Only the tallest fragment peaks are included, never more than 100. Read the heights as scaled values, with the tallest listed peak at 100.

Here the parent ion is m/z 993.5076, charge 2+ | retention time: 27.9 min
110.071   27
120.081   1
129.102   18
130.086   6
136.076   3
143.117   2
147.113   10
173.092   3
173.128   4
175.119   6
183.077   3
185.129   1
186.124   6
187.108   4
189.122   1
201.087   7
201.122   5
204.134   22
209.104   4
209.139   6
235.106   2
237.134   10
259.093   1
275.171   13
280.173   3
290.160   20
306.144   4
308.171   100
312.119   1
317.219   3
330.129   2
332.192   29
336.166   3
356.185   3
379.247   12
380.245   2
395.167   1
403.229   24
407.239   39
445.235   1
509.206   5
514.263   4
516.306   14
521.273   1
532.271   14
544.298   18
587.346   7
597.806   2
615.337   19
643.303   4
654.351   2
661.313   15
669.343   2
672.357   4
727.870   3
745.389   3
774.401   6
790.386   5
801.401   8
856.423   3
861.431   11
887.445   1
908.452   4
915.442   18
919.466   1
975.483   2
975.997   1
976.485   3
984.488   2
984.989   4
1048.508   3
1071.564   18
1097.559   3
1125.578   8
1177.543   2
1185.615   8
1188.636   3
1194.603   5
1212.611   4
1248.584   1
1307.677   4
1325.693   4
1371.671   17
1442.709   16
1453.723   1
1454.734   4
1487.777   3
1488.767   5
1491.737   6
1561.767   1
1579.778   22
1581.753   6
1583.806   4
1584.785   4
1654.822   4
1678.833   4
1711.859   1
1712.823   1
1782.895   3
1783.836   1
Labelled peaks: y1 at 147.113, y2 at 204.134, y3 at 275.171, y4 at 332.192, y5 at 403.229, y6 at 532.271, y7 at 661.313, y8 at 774.401, y9 at 861.431, y11 at 1071.564, y12 at 1185.615, b6 at 672.357, b7 at 801.401, b8 at 915.442, b10 at 1125.578, b11 at 1212.611, b12 at 1325.693, b13 at 1454.734, b13^2+ at 727.870, b15 at 1654.822, b16 at 1711.859, b16^2+ at 856.423, b17 at 1782.895, y1-18 at 129.102, y1-17 at 130.086, y2-18 at 186.124, y2-17 at 187.108, y6-18 at 514.263, y7-18 at 643.303, b6-18 at 654.351, b11-18 at 1194.603, b11-18^2+ at 597.806, b12-18 at 1307.677, a8 at 887.445, precursor-18^2+ at 984.488, precursor-17^2+ at 984.989, int. VHA at 308.171, int. EEA-18 at 312.119, int. EEA at 330.129, int. PLSIEE at 669.343, imm H at 110.071
Proposed peptide: IHVHANENPLSIEEAGAGK
Conf.: near certain, 99%
Chemical formula: C85H136N26O29
Calculated mass: 1984.9967 Da
Cleavages seen: 12 of 18
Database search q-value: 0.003
Measured neutral mass: 1985.001 Da

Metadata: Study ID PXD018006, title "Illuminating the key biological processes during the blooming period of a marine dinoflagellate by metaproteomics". The sample originates from Prorocentrum donghaiense. Experimental condition: material: cells (field phytoplankton); setting: coastal sea, dinoflagellate bloom area; extract: tryptic peptides, high-pH reversed-phase fraction. Proteolysis was carried out with trypsin. The measurements used Q Exactive HF as the mass spectrometer and HCD for fragmentation.